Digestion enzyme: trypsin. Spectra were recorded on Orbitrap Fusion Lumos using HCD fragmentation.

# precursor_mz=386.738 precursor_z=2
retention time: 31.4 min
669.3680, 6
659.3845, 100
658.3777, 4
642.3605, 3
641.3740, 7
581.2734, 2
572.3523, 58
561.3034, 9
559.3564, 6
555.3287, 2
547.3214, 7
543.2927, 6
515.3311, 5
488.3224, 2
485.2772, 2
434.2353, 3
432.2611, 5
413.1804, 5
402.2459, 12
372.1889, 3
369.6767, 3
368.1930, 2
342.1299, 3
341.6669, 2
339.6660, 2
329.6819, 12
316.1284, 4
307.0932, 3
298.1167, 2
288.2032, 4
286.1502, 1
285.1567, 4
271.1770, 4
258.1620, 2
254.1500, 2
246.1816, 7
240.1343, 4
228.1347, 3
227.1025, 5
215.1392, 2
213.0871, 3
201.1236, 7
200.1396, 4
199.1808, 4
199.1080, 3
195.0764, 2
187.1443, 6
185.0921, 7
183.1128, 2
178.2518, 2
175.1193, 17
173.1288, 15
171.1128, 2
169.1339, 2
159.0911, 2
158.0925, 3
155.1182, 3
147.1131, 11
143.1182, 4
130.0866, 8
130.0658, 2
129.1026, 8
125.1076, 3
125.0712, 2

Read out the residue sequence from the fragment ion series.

Precursor record: m/z 386.738 | charge 2+ | neutral mass 771.461 Da.

y series (read from the C-terminus; start 19.018, water plus a proton):
y1 175.1193: +156.1015 = R
y2 288.2032: +113.0839 = L/I
y3 402.2459: +114.0427 = N
y4 515.3311: +113.0852 = L/I
y5 572.3523: +57.0212 = G
y6 659.3845: +87.0322 = S
From the end of the y ladder to the whole peptide (MH+): 113.08 = L/I

From a start of one proton (1.007), the b ions read from the N-terminal end:
b2 201.1236: +200.1163 = a gap that may be L/I + S, or T + V (this step gives no order)
b 485.2772: +284.1536 = a gap that may be Q + R (this step gives no order)
From the last b ion up to MH+ less water: 269.18 = a gap that may be L/I + R (this step gives no order)

The assignment is LSGINIR, and calculation gives its mass as 771.460 Da. The steps do not tell L from I, so the letters chosen there are not shown by the ladders.

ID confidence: high, 99%
Peak identities: 143.1182 is internal-GI-CO, 158.0925 is y1-NH3, 171.1128 is internal-GI, 173.1288 is a2, 175.1193 is y1, 183.1128 is b2-H2O, 200.1396 is internal-IN-CO, 201.1236 is b2, 228.1347 is internal-IN, 240.1343 is b3-H2O, 271.1770 is y2-NH3, 285.1567 is internal-GIN, 288.2032 is y2, 372.1889 is internal-SGIN, 402.2459 is y3, 485.2772 is b5, 515.3311 is y4, 555.3287 is y5-NH3, 572.3523 is y5, 641.3740 is y6-H2O, 642.3605 is y6-NH3, 659.3845 is y6